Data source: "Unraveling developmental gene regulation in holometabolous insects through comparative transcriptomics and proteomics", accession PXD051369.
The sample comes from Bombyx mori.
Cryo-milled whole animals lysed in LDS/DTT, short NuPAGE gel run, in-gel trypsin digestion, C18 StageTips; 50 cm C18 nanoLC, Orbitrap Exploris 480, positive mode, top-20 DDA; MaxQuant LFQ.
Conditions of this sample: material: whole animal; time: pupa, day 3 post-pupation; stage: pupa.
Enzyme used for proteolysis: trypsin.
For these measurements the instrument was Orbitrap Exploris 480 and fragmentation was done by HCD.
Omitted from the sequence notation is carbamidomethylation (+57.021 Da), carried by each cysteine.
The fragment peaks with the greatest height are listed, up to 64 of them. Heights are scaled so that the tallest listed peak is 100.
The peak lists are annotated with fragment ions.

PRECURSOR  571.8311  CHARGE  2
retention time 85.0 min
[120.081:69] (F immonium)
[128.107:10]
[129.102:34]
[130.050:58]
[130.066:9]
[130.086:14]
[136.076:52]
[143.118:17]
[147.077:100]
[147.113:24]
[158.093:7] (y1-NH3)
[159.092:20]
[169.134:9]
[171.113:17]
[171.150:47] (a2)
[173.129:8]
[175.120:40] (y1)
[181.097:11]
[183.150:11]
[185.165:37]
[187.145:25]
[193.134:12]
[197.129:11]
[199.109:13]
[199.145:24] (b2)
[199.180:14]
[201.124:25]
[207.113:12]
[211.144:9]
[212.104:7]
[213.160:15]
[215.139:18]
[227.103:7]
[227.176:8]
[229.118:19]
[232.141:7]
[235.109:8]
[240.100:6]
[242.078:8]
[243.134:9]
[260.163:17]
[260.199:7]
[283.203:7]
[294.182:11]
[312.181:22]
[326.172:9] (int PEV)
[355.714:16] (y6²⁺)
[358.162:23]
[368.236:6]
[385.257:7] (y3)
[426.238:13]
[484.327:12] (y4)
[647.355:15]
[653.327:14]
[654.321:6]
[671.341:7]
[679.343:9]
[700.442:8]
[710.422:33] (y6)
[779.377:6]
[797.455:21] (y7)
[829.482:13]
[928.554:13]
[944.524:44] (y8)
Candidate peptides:
* VVFSPEVPIR (prob. 0.99)
Mods: none | Chemical formula: C54H87N13O14 | Share of listed intensity explained: 28% | Cleavages seen: 6 of 9 | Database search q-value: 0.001 | Measured neutral mass: 1141.648 Da | Residues the ladder does not order: P5-E6, P8-I9